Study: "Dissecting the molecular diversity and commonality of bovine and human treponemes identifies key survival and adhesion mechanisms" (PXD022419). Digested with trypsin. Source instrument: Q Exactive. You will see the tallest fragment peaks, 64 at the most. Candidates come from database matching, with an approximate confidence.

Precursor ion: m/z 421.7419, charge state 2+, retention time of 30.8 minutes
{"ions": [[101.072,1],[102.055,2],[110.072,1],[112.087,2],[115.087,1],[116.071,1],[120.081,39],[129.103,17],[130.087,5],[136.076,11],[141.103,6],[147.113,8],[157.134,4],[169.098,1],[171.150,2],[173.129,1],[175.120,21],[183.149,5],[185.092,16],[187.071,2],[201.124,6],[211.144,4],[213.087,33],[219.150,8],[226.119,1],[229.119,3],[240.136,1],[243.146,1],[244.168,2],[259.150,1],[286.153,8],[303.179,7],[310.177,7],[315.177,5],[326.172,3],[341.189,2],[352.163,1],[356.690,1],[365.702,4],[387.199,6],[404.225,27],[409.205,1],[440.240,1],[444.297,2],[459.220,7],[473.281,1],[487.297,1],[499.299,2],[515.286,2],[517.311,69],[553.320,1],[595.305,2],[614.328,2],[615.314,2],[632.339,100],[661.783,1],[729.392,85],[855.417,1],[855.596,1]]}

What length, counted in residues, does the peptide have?
Number of residues: 7.

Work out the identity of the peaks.
632.339,y5
729.392,y6
517.311,y4
213.087,internal PD
404.225,y3
175.120,y1
185.092,internal PD-CO
286.153,y2-NH3
303.179,y2
387.199,y3-NH3
201.124,internal DI-CO
183.149,a2
211.144,b2
326.172,b3
229.119,internal DI
614.328,y5-H2O
499.299,y4-H2O
615.314,y5-NH3
112.087,immonium R-NH3
101.072,immonium Q

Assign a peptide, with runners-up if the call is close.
{"IPDITQR": 0.99}

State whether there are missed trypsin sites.
None present.

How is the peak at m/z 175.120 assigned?
For m/z 175.120, the assignment is y1: the last residue (R), charge 1+.